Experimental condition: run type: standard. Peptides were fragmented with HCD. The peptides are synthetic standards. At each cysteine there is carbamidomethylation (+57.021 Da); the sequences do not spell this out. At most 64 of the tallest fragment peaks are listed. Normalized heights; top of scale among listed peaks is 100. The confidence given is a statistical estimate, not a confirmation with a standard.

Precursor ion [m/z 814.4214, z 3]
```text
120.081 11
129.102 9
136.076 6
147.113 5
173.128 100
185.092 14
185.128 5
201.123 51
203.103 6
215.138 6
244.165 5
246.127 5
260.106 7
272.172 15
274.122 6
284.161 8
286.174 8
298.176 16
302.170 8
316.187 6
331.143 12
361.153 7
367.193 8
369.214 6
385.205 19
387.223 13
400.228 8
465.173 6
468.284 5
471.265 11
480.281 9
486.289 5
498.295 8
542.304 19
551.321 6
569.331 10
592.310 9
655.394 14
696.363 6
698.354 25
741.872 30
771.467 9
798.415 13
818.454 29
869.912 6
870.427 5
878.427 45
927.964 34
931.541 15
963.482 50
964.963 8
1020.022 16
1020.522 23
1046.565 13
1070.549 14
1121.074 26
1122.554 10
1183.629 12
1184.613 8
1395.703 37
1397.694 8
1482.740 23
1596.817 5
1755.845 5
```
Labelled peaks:
- Y immonium, 136.076
- a2, 173.128
- int(SP), 185.092
- int(LA), 185.128
- b2, 201.123
- int(TT), 203.103
- int(TL), 215.138
- int(CI-CO), 246.127
- int(VC), 260.106
- y2, 272.172
- int(CI), 274.122
- b3-H2O, 284.161
- int(TLA), 286.174
- int(ISP), 298.176
- b3, 302.170
- int(TTL), 316.187
- int(AVC), 331.143
- int(CIS), 361.153
- b4-H2O, 385.205
- int(TTLA), 387.223
- y3, 400.228
- int(PDHD), 465.173
- y4, 471.265
- b5-H2O, 498.295
- y5, 542.304
- b6-H2O, 569.331
- y10 2+, 592.310
- y6, 655.394
- b13 2+, 698.354
- y13 2+, 741.872
- y14 2+, 798.415
- y7, 818.454
- y15-NH3 2+, 869.912
- y15 2+, 878.427
- y16 2+, 927.964
- y8, 931.541
- y17 2+, 963.482
- y18 2+, 1020.022
- y18 2+ isotope, 1020.522
- b10, 1046.565
- y19 2+, 1070.549
- y20 2+, 1121.074
- y10, 1183.629
- b13, 1395.703
- y13, 1482.740
- y15, 1755.845
Possible sequences:
#1 TVTTLAVCISPDHDIYLAAQPR - 0.99
PTMs: only the fixed ones
Mass error: +0.1 ppm
Bond coverage: 18 of 21
Precursor neutral mass: 2440.242 Da